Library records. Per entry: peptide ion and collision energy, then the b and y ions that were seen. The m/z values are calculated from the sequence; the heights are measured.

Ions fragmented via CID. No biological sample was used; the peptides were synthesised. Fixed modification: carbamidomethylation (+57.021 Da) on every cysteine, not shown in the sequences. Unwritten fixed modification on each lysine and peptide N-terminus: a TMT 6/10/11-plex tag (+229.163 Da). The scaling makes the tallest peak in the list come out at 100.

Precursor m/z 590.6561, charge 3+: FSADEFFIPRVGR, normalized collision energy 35
175.119 1 y1
232.140 1 y2
292.685 7 y5^2
331.209 3 y3
349.227 4 y6^2
377.239 4 b1
422.761 4 y7^2
464.271 3 b2
487.310 1 y4
496.295 46 y8^2
535.308 4 b3
560.817 100 y9^2
584.363 9 y5
618.330 2 y10^2
650.335 57 b4
653.849 2 y11^2
697.447 16 y6
720.380 5 b10^2
769.914 2 b11^2
779.377 39 b5
798.425 15 b12^2
844.515 3 y7
926.446 19 b6
1073.514 12 b7
1186.598 2 b8

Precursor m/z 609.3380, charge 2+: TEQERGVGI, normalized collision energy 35
331.218 11 b1
437.235 72 b5^2
460.260 50 b2
465.746 22 b6^2
501.314 100 y5
515.280 28 b7^2
543.791 67 b8^2
588.319 33 b3
630.357 11 y6
717.362 61 b4
758.416 50 y7
887.458 28 y8

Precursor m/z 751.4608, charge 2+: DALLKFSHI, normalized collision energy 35
269.161 3 y2
345.197 15 b1
356.193 2 y3
416.234 9 b2
487.305 1 y6^2
500.334 11 b5^2
503.261 4 y4
529.318 15 b3
543.847 2 y7^2
573.868 18 b6^2
579.366 3 y8^2
617.384 33 b7^2
642.402 12 b4
685.913 100 b8^2
860.519 14 y5
973.603 13 y6
999.660 10 b5
1086.687 6 y7
1146.729 6 b6
1157.724 14 y8
1233.761 9 b7

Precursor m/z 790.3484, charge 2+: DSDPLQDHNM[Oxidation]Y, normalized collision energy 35
345.197 5 b1
432.229 1 b2
443.159 4 y3
547.256 100 b3
569.272 6 b8^2
580.218 12 y4
618.253 2 y10^2
626.294 40 b9^2
695.245 9 y5
699.812 38 b10^2
757.393 12 b5
823.304 4 y6
885.452 15 b6
1000.478 22 b7
1033.441 59 y8
1137.537 12 b8
1235.500 2 y10

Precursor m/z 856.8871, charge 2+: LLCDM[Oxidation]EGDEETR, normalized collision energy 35
276.167 19 y2
343.254 13 b1
405.209 7 y3
456.338 12 b2
534.252 57 y4
616.369 6 b3
649.279 1 y5
706.300 29 y6
731.396 100 b4
835.343 13 y7
878.431 3 b5
982.378 45 y8
1007.474 14 b6
1064.495 3 b7
1097.405 5 y9
1179.522 42 b8
1257.436 8 y10
1308.565 8 b9
1370.520 10 y11
1437.608 19 b10
1538.655 2 b11

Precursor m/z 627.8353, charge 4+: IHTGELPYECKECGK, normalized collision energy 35
291.184 1 b3^2
319.695 2 b4^2
376.276 2 y1
384.216 26 b5^2
433.297 5 y2
440.758 30 b6^2
480.313 5 b2
489.285 4 b7^2
540.318 2 y5^2
543.611 66 y9^3
570.816 3 b8^2
581.361 12 b3
593.328 4 y3
596.324 4 b11^3
620.333 5 y6^2
635.337 1 b9^2
639.338 1 b12^3
677.009 3 y13^3
684.854 11 y7^2
692.681 3 b13^3
722.370 3 y4
766.386 12 y8^2
767.425 10 b5
814.912 100 y9^2
871.455 4 y10^2
880.509 20 b6
935.976 2 y11^2
964.487 2 y12^2

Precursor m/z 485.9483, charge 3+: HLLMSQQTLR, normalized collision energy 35
175.119 12 y1
240.660 8 b2^2
259.158 3 y4^2
288.203 12 y2
297.202 100 b3^2
323.188 8 y5^2
362.723 63 b4^2
367.229 69 b1
389.251 36 y3
406.239 34 b5^2
432.224 65 y7^2
470.268 75 b6^2
517.309 67 y4
534.297 26 b7^2
545.308 10 y9^2
584.821 15 b8^2
593.397 96 b3
641.363 12 b9^2
645.368 32 y5
724.438 28 b4
732.400 83 y6
811.470 5 b5
863.440 49 y7
939.528 2 b6
976.524 1 y8

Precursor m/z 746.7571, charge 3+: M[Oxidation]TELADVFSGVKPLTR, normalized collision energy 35
377.206 3 b1
422.284 5 y5^2
471.819 5 y6^2
486.303 28 y4
500.329 11 y7^2
543.845 17 y8^2
607.296 8 b3
617.379 8 y9^2
666.914 100 y10^2
720.380 26 b4
759.946 3 y12^2
791.417 3 b5
816.488 14 y13^2
843.561 40 y5
876.984 20 b12^2
881.009 29 y14^2
906.444 46 b6
931.533 28 y15^2
942.630 9 y6
982.052 3 b14^2
999.651 14 y7
1005.512 18 b7
1032.576 14 b15^2
1086.683 14 y8
1152.581 2 b8
1233.752 9 y9
1332.820 3 y10